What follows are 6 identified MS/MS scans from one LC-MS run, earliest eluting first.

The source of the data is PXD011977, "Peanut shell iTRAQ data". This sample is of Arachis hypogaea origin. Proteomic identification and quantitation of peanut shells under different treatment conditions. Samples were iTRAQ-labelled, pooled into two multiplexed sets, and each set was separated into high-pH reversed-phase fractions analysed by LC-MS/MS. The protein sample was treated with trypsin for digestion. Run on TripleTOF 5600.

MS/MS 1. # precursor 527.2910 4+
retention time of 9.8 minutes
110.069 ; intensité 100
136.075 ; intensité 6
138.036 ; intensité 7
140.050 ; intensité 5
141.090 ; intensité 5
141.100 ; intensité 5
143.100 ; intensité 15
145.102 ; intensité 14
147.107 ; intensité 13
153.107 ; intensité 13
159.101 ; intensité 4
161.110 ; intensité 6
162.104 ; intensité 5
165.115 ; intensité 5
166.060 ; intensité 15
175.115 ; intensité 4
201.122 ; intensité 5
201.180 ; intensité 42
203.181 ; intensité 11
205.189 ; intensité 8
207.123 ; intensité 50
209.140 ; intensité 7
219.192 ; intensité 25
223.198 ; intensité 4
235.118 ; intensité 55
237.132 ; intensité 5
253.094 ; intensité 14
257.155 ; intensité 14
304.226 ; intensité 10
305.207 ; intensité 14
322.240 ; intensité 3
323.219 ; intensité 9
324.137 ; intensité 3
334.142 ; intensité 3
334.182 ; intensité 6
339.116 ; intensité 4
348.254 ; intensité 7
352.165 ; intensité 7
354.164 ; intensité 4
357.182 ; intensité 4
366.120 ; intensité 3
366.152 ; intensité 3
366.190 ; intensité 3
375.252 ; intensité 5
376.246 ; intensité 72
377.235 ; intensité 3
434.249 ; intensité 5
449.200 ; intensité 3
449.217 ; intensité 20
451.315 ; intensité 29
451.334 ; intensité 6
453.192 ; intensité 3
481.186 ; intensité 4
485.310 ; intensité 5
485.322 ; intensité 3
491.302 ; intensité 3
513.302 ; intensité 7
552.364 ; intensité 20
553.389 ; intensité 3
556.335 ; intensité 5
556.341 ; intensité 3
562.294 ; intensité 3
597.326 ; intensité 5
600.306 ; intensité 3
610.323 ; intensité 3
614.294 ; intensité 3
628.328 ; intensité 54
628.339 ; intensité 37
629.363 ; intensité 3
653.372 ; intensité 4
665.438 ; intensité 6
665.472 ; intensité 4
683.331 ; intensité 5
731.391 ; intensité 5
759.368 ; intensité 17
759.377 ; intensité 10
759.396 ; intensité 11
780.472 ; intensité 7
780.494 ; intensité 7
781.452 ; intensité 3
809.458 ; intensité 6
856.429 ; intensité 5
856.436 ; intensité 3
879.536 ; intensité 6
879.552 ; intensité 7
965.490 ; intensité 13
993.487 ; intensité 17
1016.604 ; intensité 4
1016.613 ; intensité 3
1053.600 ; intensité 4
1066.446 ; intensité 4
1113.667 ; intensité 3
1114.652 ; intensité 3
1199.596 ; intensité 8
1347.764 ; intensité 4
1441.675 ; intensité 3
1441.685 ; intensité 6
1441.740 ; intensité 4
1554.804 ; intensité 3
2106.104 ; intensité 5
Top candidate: (itraq8)-AHDMPHPHVDLTK(itraq8)
Certainty: 0.99
Calculated mass: 2105.1302 Da; Cleavages seen: 12 of 12
Peak identities:
| m/z | ion |
|---|---|
| 110.069 | immonium H |
| 257.155 | b2++ |
| 348.254 | a1 |
| 376.246 | b1 |
| 451.315 | y1 |
| 481.186 | internal HDMP |
| 485.310 | a2 |
| 513.302 | b2 |
| 552.364 | y2 |
| 562.294 | internal PHVDL |
| 610.323 | b3-H2O |
| 614.294 | b8++ |
| 628.339 | b3 |
| 665.438 | y3 |
| 731.391 | y10-NH3++ |
| 759.377 | b4 |
| 780.472 | y4 |
| 856.429 | b5 |
| 879.552 | y5 |
| 965.490 | a6 |
| 993.487 | b6 |
| 1016.604 | y6 |
| 1113.667 | y7 |
| 1347.764 | y9 |
| 1441.685 | b10 |
| 1554.804 | b11 |

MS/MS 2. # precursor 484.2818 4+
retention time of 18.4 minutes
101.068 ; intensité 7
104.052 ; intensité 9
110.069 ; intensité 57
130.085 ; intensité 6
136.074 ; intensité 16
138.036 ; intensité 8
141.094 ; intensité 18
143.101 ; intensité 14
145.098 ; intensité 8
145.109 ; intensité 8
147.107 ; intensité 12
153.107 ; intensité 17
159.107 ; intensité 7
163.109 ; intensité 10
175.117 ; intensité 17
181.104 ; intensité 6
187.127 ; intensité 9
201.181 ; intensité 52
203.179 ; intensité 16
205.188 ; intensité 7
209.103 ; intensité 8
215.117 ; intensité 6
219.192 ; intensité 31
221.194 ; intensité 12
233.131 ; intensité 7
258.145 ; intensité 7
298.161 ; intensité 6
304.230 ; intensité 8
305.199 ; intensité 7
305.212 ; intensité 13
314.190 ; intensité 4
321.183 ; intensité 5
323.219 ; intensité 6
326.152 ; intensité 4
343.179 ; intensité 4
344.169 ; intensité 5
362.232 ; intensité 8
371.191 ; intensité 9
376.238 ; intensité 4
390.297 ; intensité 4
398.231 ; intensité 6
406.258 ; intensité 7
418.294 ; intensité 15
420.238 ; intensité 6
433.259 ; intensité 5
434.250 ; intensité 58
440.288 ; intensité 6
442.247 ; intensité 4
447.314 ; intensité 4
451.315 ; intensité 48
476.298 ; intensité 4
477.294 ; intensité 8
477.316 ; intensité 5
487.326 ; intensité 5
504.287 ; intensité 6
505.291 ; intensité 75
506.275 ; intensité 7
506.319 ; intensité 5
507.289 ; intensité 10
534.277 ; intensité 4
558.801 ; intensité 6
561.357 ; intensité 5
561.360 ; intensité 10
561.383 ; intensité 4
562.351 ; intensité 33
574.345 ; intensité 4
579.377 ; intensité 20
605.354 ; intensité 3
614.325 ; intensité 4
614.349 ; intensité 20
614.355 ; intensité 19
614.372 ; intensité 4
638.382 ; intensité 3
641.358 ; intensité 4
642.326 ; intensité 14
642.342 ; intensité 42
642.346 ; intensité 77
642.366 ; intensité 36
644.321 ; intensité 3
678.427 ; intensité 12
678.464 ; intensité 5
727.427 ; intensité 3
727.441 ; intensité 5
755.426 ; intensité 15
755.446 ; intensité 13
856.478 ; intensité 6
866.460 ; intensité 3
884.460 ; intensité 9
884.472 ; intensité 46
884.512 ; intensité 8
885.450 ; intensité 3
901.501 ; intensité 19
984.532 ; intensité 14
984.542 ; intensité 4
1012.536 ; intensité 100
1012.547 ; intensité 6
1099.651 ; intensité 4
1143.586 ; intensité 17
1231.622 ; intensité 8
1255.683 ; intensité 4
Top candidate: (itraq8)-EAHIEQMIVQK(itraq8)
Certainty: 0.99
Calculated mass: 1933.0916 Da; Cleavages seen: 10 of 10
Peak identities:
| m/z | ion |
|---|---|
| 104.052 | immonium M |
| 110.069 | immonium H |
| 209.103 | internal AH |
| 305.212 | intact tag |
| 371.191 | internal IEQ |
| 406.258 | a1 |
| 434.250 | b1 |
| 451.315 | y1 |
| 477.294 | a2 |
| 505.291 | b2 |
| 561.360 | y2-H2O |
| 562.351 | y2-NH3 |
| 579.377 | y2 |
| 614.355 | a3 |
| 642.346 | b3 |
| 678.427 | y3 |
| 755.426 | b4 |
| 856.478 | a5 |
| 866.460 | b5-H2O |
| 884.472 | b5 |
| 984.532 | a6 |
| 1012.536 | b6 |
| 1143.586 | b7 |

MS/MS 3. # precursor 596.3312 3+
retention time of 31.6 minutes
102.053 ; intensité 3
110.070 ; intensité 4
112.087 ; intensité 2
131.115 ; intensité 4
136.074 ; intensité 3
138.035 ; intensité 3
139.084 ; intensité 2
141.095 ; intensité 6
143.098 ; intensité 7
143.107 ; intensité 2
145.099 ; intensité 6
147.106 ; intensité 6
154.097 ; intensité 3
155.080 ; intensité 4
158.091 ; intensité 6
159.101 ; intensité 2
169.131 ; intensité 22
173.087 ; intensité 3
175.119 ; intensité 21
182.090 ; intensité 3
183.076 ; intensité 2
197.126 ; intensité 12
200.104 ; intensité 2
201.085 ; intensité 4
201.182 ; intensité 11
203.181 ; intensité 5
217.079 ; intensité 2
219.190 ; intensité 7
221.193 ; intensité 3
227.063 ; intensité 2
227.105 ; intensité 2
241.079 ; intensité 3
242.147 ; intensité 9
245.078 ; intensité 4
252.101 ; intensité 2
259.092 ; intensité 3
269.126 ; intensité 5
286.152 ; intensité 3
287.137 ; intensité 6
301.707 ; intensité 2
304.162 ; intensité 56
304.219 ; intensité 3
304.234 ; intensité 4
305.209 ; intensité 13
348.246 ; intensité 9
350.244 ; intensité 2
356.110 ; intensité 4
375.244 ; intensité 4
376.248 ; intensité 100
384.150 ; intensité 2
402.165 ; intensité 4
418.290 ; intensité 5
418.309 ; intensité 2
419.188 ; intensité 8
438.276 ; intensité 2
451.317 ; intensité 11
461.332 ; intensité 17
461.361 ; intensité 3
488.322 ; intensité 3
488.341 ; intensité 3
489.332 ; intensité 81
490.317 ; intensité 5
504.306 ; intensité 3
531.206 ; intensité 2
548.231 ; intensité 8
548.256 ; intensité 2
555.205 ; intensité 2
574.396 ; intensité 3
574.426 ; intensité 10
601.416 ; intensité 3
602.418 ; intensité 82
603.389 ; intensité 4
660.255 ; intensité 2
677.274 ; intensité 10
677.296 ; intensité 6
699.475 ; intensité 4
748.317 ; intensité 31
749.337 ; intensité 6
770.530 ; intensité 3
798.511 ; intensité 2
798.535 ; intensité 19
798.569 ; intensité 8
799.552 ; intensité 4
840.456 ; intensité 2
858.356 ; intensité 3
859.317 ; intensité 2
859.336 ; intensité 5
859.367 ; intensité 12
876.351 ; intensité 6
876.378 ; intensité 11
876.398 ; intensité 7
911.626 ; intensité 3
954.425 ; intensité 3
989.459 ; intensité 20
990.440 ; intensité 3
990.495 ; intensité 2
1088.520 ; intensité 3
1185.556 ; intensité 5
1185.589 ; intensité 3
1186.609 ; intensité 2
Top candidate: (itraq8)-AILPVLQAEEDER
Certainty: 0.99
Calculated mass: 1785.9779 Da; Cleavages seen: 12 of 12
Peak identities:
| m/z | ion |
|---|---|
| 112.087 | immonium R-NH3 |
| 158.091 | y1-NH3 |
| 175.119 | y1 |
| 183.076 | internal AE-H2O |
| 200.104 | internal QA |
| 201.085 | internal AE |
| 245.078 | internal ED |
| 259.092 | internal EE |
| 286.152 | y2-H2O |
| 287.137 | y2-NH3 |
| 304.162 | y2 |
| 376.248 | b1 |
| 402.165 | y3-NH3 |
| 419.188 | y3 |
| 461.332 | a2 |
| 489.332 | b2 |
| 531.206 | y4-NH3 |
| 548.231 | y4 |
| 574.426 | a3 |
| 602.418 | b3 |
| 660.255 | y5-NH3 |
| 677.274 | y5 |
| 699.475 | b4 |
| 748.317 | y6 |
| 798.535 | b5 |
| 858.356 | y7-H2O |
| 859.336 | y7-NH3 |
| 876.378 | y7 |
| 911.626 | b6 |
| 989.459 | y8 |
| 1088.520 | y9 |
| 1185.589 | y10 |

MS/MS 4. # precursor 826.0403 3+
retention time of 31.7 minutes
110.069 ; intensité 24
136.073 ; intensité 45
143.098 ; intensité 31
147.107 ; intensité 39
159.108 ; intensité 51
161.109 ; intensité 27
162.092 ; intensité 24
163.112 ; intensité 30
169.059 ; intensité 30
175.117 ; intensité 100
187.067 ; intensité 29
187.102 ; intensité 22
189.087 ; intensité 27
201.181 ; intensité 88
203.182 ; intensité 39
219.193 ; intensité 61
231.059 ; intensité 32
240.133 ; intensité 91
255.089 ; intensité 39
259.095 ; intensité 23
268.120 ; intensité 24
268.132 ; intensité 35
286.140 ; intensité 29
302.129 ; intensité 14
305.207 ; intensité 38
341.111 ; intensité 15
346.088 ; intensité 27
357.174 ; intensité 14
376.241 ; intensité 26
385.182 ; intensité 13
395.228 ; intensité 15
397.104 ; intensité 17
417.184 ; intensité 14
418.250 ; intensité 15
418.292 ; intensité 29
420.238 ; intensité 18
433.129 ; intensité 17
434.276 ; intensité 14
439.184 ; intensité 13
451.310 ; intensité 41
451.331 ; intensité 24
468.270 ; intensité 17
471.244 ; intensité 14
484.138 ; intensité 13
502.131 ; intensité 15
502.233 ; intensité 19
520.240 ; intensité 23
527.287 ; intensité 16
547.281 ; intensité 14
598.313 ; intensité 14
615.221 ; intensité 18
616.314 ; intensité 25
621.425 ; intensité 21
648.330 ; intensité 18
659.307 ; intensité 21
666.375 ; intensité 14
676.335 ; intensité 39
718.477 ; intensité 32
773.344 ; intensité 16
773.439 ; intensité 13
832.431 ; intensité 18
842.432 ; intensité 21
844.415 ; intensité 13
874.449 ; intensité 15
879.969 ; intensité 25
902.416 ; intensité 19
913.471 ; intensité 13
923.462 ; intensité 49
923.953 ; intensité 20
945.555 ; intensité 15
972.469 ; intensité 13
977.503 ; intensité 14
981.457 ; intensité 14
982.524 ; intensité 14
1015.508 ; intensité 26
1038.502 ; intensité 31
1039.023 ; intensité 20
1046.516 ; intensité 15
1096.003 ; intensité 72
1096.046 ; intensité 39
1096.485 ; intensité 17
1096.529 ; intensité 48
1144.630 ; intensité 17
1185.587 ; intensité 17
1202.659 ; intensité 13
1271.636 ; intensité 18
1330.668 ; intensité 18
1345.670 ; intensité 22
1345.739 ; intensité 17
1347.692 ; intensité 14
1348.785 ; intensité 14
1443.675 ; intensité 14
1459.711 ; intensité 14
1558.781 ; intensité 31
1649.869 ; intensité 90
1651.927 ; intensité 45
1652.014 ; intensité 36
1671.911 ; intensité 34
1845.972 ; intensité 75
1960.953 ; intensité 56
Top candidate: (ac)-GSVDDDSSLVEQGLLQDEESRR
Certainty: 0.99
Calculated mass: 2475.1361 Da; Cleavages seen: 10 of 21
Peak identities:
| m/z | ion |
|---|---|
| 169.059 | b2-H2O |
| 175.117 | y1 |
| 268.132 | b3-H2O |
| 286.140 | b3 |
| 346.088 | internal DDD |
| 357.174 | internal VEQ |
| 418.250 | y3 |
| 659.307 | y5-NH3 |
| 676.335 | y5 |
| 773.344 | y6-H2O |
| 923.462 | y16++ |
| 972.469 | y17-NH3++ |
| 1038.502 | y18++ |
| 1096.003 | y19++ |
| 1185.587 | y10-NH3 |
| 1330.668 | y11 |
| 1459.711 | y12 |
| 1558.781 | y13 |
| 1960.953 | y17 |

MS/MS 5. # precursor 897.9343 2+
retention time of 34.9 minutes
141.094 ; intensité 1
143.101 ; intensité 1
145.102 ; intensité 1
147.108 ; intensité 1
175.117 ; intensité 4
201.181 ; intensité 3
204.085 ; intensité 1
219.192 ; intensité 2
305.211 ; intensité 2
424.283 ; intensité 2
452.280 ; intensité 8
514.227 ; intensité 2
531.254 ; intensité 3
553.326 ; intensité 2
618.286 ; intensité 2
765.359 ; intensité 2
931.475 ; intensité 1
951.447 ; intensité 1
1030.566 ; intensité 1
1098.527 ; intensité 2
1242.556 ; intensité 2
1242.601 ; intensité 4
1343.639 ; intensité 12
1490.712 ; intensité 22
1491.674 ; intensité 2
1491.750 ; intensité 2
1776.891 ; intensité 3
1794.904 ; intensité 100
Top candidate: (itraq8)-FTGSFSVFSPSGDR
Certainty: 0.99
Calculated mass: 1793.8891 Da; Cleavages seen: 9 of 13
Peak identities:
| m/z | ion |
|---|---|
| 175.117 | y1 |
| 305.211 | intact tag |
| 424.283 | a1 |
| 452.280 | b1 |
| 514.227 | y5-NH3 |
| 531.254 | y5 |
| 553.326 | b2 |
| 618.286 | y6 |
| 765.359 | y7 |
| 931.475 | b6 |
| 951.447 | y9 |
| 1030.566 | b7 |
| 1098.527 | y10 |
| 1242.556 | y12 |
| 1343.639 | y13 |
| 1794.904 | prec |

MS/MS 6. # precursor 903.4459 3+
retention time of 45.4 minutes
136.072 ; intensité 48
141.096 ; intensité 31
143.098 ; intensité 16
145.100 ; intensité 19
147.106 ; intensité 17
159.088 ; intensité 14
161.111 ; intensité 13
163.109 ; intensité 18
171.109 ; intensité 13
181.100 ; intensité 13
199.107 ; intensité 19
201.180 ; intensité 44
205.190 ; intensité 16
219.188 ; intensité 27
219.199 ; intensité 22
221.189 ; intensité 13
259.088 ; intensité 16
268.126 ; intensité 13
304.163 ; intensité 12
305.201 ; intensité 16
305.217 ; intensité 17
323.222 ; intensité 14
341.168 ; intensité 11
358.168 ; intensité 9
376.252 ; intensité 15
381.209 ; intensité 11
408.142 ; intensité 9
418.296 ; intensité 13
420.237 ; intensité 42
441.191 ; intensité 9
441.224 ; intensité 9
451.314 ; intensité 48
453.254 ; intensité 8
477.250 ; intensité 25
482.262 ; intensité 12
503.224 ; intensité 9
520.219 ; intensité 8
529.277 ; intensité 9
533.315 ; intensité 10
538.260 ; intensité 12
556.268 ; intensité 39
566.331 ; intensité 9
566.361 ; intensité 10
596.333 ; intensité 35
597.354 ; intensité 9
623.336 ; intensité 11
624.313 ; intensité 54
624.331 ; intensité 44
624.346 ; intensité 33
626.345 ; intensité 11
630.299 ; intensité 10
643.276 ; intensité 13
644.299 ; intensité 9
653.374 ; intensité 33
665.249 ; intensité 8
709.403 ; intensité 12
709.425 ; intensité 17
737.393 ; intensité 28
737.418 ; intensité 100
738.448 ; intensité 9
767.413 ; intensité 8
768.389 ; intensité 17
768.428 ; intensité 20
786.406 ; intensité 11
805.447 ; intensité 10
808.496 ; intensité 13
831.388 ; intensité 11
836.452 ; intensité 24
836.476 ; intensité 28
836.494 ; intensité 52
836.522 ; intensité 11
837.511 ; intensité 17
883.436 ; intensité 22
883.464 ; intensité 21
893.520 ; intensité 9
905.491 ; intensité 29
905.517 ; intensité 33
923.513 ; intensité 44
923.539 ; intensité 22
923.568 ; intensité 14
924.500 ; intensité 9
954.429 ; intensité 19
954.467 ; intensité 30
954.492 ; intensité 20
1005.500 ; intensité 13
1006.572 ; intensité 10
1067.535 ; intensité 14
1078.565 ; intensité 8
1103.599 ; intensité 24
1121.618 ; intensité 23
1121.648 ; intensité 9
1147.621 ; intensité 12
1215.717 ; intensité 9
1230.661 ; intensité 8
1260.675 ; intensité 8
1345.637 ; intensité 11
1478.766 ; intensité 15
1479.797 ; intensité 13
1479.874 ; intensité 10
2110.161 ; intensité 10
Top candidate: (itraq8)-DGFLVSPTLEDYLADDSDK(itraq8)
Certainty: 0.99
Calculated mass: 2707.3690 Da; Cleavages seen: 14 of 18
Peak identities:
| m/z | ion |
|---|---|
| 408.142 | internal EDY |
| 420.237 | b1 |
| 451.314 | y1 |
| 596.333 | a3 |
| 624.331 | b3 |
| 653.374 | y3 |
| 737.418 | b4 |
| 768.389 | y4 |
| 836.476 | b5 |
| 883.436 | y5 |
| 905.491 | b6-H2O |
| 923.513 | b6 |
| 954.467 | y6 |
| 1067.535 | y7 |
| 1103.599 | b8-H2O |
| 1121.618 | b8 |
| 1345.637 | y9 |
| 1478.766 | b11 |